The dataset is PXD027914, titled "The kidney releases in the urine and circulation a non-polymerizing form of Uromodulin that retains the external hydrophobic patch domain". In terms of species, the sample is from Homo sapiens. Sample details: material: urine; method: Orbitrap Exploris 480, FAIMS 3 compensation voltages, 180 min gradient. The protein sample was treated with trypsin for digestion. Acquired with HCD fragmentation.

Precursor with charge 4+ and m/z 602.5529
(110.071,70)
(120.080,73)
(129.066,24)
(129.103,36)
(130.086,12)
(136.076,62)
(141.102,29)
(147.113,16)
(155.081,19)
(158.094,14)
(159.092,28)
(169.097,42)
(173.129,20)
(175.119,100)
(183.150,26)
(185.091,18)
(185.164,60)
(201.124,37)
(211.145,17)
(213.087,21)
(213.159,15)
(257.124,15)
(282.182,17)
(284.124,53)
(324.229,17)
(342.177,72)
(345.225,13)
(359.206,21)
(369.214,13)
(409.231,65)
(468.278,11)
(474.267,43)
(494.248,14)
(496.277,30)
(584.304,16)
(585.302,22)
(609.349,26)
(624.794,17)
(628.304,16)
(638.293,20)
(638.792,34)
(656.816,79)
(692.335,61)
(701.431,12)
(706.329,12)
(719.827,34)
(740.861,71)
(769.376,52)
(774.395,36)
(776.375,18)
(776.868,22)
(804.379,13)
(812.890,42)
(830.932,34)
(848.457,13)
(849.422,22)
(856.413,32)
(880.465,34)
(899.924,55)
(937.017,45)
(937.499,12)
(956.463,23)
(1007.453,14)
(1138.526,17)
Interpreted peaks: y1 at 175.119; y3 at 345.225; y4 at 474.267; y7 at 849.422; y10²⁺ at 628.304; y11²⁺ at 656.816; y12²⁺ at 692.335; y13²⁺ at 740.861; y13³⁺ at 494.248; y14²⁺ at 769.376; y15²⁺ at 812.890; y16²⁺ at 856.413; y17²⁺ at 899.924; y18²⁺ at 956.463; b2 at 213.159; b5 at 496.277; y1-NH3 at 158.094; y15-NH3²⁺ at 804.379; a2 at 185.164; a5 at 468.278; int AG at 129.066; int PA-CO at 141.102; int GP at 155.081; int PA at 169.097; int IS-CO at 173.129; int DP-CO at 185.091; int IS at 201.124; int DP at 213.087; int PAI at 282.182; int DPA at 284.124; int PAIS at 369.214; imm. Y at 136.076
Putative peptide: IVDPAISSSGPAGSYRPYDEGLR
Confidence: almost certain, 99%
Other possibilities: none
Modified residues: none
Chemical formula: C105H163N29O36
Monoisotopic mass: 2406.1816 Da
Precursor mass error: +0.4 ppm
Cleavages seen: 14 of 22
Protein match: Lysosomal alpha-glucosidase (GAA, P10253)
Residues: 441-463
Species: Homo sapiens
Measured neutral mass: 2406.182 Da
Specificity: one end was not made by the enzyme
Residues the ladder does not order: I1-V2, D3-A5, S14-R16, P17-D19, G21-L22